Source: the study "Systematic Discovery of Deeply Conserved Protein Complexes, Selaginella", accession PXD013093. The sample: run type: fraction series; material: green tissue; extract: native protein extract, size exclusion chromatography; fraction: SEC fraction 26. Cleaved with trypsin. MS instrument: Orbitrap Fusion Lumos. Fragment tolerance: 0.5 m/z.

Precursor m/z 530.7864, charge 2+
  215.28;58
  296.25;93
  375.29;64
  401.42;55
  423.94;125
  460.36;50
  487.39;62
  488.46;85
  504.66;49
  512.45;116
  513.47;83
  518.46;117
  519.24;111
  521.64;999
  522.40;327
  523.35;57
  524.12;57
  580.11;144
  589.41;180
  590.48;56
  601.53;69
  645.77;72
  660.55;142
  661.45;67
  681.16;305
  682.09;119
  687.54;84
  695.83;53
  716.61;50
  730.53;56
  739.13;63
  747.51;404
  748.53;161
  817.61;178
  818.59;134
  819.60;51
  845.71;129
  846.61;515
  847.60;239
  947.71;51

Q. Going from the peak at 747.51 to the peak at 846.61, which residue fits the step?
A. Taking the difference yields 99.10, in agreement with valine (V), residue mass 99.07.

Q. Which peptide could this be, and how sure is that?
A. ITVSAEDVAR - 0.99

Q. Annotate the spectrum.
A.
521.64 → prec-H2O^2
846.61 → y8
747.51 → y7
847.60 → y8+i
589.41 → y5
748.53 → y7+i
660.55 → y6
423.94 → y8^2
296.25 → b3-H2O
601.53 → b6
661.45 → y6+i
215.28 → b2
590.48 → y5+i
730.53 → y7-NH3
401.42 → b4
947.71 → y9
460.36 → y4
716.61 → b7